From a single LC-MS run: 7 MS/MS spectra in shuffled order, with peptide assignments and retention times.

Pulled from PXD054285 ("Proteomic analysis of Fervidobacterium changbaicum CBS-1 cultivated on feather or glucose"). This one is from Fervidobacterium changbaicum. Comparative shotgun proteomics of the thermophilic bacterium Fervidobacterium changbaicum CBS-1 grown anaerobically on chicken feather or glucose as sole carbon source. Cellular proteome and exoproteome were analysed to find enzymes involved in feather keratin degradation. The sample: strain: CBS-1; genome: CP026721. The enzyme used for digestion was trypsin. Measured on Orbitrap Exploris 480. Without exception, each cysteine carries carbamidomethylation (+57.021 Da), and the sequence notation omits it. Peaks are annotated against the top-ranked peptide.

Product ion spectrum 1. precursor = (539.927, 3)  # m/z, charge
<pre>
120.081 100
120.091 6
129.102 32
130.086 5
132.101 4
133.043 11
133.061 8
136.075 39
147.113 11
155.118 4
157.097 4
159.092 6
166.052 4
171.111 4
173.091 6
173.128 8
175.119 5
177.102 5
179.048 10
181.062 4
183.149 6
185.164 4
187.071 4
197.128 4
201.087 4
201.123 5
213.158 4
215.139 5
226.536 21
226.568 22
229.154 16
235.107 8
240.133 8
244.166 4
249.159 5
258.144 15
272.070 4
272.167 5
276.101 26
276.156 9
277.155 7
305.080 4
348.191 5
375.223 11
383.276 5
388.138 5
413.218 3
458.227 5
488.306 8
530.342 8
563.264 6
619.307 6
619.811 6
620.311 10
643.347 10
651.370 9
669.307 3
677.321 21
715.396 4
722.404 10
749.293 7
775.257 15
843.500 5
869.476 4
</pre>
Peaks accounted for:
y1 147.113
y2 276.156
y3 375.223
y4 488.306
y5 651.370
y6 722.404
y7 869.476
b2 201.087
b4 458.227
b6 749.293
y1-H2O 129.102
y1-NH3 130.086
y2-H2O 258.144
a2 173.091
int AYL 348.191
imm(F) 120.081
imm(C(cam)) 133.043
imm(Y) 136.075
What it could be:
1. AEKEMCFAYLVEK 0.99
tR = 62.6 min

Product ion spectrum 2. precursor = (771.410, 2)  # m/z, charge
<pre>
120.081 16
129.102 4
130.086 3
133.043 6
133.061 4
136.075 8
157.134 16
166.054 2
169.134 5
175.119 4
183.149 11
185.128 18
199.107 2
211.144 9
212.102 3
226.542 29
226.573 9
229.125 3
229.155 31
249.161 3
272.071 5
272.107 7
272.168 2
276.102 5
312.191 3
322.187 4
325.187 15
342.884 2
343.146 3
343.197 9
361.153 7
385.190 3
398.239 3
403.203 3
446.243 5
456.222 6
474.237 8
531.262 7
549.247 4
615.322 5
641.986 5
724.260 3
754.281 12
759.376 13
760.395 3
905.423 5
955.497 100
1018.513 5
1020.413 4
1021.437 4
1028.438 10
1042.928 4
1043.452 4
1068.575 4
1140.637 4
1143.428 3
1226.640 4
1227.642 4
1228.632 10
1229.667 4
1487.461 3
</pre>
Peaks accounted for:
y1 175.119
y2 322.187
y6 759.376
y8 955.497
y9 1068.575
y11 1226.640
b2 185.128
b4 403.203
b5 474.237
b4-H2O 385.190
b5-H2O 456.222
a2 157.134
a5 446.243
int IP-CO 183.149
int IP 211.144
int PN 212.102
imm(F) 120.081
y11 M+1 1227.642
What it could be:
1. ALMSAIPVPNPEFR 0.99
tR = 83.1 min

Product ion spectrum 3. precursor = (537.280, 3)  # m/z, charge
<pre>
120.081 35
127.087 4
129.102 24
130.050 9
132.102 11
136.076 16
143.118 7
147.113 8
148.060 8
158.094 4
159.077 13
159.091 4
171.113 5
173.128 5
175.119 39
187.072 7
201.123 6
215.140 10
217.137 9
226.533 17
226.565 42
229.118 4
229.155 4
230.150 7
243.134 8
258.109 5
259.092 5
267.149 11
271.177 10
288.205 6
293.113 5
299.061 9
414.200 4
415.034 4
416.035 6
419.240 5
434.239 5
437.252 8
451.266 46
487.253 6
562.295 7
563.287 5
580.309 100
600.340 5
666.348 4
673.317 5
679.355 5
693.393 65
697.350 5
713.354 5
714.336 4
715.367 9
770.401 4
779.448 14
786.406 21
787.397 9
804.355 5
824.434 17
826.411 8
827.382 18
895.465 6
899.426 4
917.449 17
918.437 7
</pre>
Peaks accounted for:
y1 175.119
y2 288.205
y3 451.266
y4 580.309
y5 693.393
y6 824.434
y7 895.465
y9²⁺ 562.295
b2 230.150
b4 487.253
b5 600.340
b6 715.367
b7 786.406
b8 917.449
y1-NH3 158.094
y2-NH3 271.177
y3-NH3 434.239
y4-NH3 563.287
b6-H2O 697.350
b8-H2O 899.426
int DA-CO 159.077
int DA 187.072
int ID-CO 201.123
int EI-CO 215.140
int ID 229.118
int EI 243.134
int QE 258.109
int EY 293.113
imm(Y) 136.076
What it could be:
1. TKQEIDAMIEYIR 0.98
tR = 71.0 min

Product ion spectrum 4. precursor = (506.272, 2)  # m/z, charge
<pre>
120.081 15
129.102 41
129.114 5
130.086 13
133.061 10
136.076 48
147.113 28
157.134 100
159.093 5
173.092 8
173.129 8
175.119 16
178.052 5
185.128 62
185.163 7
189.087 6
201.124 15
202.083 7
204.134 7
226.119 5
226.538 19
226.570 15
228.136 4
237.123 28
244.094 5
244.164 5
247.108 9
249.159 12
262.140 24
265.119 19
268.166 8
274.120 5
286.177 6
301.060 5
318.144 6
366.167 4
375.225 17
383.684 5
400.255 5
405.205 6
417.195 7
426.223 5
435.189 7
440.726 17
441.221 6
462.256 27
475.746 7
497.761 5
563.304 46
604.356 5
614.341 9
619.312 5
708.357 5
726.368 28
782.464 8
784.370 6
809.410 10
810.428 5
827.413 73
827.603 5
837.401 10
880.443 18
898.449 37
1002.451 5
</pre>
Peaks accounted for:
y1 147.113
y2 262.140
y3 375.225
y4 462.256
y5 563.304
y6 726.368
y7 827.413
y8 898.449
b2 185.128
b3 286.177
y1-H2O 129.102
y1-NH3 130.086
y6-H2O 708.357
y7-H2O 809.410
y7-H2O²⁺ 405.205
y8-H2O 880.443
y8-H2O²⁺ 440.726
y8-NH3²⁺ 441.221
b3-H2O 268.166
b6-H2O 619.312
a2 157.134
prec-NH3²⁺ 497.761
int AT 173.092
int SL-CO 173.129
int TS 189.087
int SL 201.124
int TY-CO 237.123
int TY-H2O 247.108
int TY 265.119
int TYT 366.167
int TSLD 417.195
imm(Y) 136.076
What it could be:
1. LATYTSLDK 0.99
tR = 36.2 min

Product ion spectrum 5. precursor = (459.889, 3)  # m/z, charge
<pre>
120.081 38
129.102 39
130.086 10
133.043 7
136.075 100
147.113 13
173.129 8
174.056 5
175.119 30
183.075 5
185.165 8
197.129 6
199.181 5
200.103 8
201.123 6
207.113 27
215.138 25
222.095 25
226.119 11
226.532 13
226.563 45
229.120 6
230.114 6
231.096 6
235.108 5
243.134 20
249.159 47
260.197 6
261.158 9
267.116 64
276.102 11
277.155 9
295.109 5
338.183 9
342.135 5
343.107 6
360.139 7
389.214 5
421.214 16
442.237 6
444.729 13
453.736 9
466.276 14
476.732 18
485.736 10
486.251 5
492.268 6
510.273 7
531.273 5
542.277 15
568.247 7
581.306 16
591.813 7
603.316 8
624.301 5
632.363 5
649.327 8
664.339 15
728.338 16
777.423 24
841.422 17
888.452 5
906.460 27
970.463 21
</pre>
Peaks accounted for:
y1 175.119
y2 338.183
y3 466.276
y4 581.306
y5 728.338
y6 841.422
y6²⁺ 421.214
y7 970.463
y7²⁺ 485.736
y8²⁺ 542.277
b2 295.109
y5-CH4SO 664.339
y6-CH4SO 777.423
y6-CH4SO²⁺ 389.214
y7-CH4SO 906.460
y7-CH4SO²⁺ 453.736
y7-H2O²⁺ 476.732
a2 267.116
imm(Y) 136.075
What it could be:
1. MYIELM[Oxidation]DKYR 0.99
tR = 49.4 min

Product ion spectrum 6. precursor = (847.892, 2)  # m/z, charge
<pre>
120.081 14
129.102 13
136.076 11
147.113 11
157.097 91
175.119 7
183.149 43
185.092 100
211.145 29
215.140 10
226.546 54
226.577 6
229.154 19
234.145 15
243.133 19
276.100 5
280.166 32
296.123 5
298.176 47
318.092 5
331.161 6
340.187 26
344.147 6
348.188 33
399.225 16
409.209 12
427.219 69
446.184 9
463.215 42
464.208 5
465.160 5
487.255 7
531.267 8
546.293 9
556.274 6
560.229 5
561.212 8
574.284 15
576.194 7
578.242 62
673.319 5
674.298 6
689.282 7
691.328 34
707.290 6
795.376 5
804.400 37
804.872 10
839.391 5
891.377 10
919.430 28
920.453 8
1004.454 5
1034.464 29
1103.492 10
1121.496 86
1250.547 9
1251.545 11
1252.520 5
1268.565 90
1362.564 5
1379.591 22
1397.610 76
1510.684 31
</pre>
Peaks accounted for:
y1 147.113
y2 234.145
y3 348.188
y4 463.215
y5 578.242
y6 691.328
y8 919.430
y9 1034.464
y10 1121.496
y11 1268.565
y12 1397.610
y13 1510.684
b2 185.092
b3 298.176
b4 427.219
b5 574.284
b8 891.377
b9 1004.454
y1-H2O 129.102
y3-NH3 331.161
y4-NH3 446.184
y5-H2O 560.229
y5-NH3 561.212
y6-H2O 673.319
y6-NH3 674.298
y10-H2O 1103.492
y11-H2O 1250.547
y11-NH3 1251.545
y12-H2O 1379.591
y14-H2O²⁺ 795.376
b3-H2O 280.166
b4-H2O 409.209
b5-H2O 556.274
a2 157.097
a4 399.225
a5 546.293
int PI-CO 183.149
int PI 211.145
int IE-CO 215.140
int IE 243.133
int SDD 318.092
int PIE 340.187
int DDL 344.147
int FSDD 465.160
int PIEF 487.255
imm(F) 120.081
What it could be:
1. SPIEFSDDLLDDNSK 0.99
tR = 78.5 min

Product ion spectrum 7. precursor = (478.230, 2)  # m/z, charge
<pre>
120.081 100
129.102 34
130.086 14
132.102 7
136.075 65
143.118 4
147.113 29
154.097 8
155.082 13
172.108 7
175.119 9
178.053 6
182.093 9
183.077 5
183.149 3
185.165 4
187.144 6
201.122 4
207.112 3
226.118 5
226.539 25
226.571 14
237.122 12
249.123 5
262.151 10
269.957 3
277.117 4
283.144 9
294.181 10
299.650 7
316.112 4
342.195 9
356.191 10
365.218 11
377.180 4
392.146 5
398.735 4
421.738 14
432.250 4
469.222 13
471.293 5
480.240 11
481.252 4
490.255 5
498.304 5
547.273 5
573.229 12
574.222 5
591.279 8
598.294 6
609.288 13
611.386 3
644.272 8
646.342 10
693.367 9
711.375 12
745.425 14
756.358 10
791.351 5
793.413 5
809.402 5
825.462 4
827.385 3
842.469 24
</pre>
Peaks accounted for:
y1 147.113
y2 294.181
y3 365.218
y4 480.240
y5 609.288
y6 756.358
y7 827.385
y1-H2O 129.102
y1-NH3 130.086
y5-H2O 591.279
b2-H2O 182.093
b2-NH3 183.077
b5-H2O 573.229
b6-H2O 644.272
a2 172.108
prec-H2O²⁺ 469.222
int EDA 316.112
int FED 392.146
imm(F) 120.081
What it could be:
1. QAFEDAFK 0.99
tR = 49.1 min